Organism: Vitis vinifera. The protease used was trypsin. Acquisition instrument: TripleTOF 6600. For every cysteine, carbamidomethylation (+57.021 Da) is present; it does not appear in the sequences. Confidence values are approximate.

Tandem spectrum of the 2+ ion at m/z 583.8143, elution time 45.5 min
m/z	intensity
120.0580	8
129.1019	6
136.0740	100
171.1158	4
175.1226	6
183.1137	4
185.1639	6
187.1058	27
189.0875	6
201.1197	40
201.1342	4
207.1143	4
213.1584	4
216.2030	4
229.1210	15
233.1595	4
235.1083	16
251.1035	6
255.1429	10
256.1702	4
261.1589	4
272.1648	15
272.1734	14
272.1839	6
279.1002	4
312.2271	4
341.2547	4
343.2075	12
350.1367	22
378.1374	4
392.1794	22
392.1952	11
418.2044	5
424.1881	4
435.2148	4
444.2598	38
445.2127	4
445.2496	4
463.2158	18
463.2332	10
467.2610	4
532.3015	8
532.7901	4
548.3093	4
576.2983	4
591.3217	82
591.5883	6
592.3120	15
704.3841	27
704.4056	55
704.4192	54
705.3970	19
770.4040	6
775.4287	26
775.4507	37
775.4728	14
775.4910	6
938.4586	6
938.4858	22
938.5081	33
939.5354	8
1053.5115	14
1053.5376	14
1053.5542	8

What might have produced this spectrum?
LDYALFTAPR
Assignment confidence: very high

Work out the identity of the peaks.
136.0740 is immonium Y, 175.1226 is y_1, 201.1197 is a_2, 207.1143 is internal YA-CO, 229.1210 is b_2, 235.1083 is internal YA, 251.1035 is internal DY-CO, 255.1429 is y_2-NH3, 261.1589 is internal LF, 272.1734 is y_2, 279.1002 is internal DY, 343.2075 is y_3, 350.1367 is internal DYA, 392.1794 is b_3, 444.2598 is y_4, 445.2127 is b_4-H2O, 463.2158 is b_4, 548.3093 is a_5, 576.2983 is b_5, 591.3217 is y_5, 704.4056 is y_6, 705.3970 is y_6 13C, 775.4507 is y_7, 938.5081 is y_8, 1053.5376 is y_9

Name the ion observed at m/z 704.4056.
m/z 704.4056 is due to y_6, that is, the last 6 residues (LFTAPR), charge 1+.